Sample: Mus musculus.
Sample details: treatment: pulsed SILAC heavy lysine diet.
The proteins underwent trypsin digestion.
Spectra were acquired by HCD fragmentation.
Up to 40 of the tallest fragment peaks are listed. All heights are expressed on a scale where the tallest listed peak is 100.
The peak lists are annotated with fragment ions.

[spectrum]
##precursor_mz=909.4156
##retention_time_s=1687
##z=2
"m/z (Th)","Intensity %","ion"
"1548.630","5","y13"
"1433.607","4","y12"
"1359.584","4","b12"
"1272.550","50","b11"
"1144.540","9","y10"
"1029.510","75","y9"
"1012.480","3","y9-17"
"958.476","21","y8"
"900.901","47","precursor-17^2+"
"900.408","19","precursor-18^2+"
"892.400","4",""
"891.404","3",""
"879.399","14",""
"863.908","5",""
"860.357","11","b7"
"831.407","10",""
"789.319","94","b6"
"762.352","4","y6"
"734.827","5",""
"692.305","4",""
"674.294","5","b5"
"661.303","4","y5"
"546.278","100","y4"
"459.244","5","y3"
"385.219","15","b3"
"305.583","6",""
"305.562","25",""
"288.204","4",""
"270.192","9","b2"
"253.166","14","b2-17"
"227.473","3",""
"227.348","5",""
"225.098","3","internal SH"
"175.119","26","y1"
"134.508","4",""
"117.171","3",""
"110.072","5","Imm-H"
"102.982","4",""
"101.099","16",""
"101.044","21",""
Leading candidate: LRDC(+57.02)EDAPVTDSHFR [firm]
Monoisotopic mass: 1816.8162 Da; Matched intensity: 80%; Backbone bonds with an ion: 10 of 14; Protein match: Cartilage intermediate layer protein 2 (Cilp2, D3Z7H8); Protein's organism: Mus musculus; Neutral mass: 1816.817 Da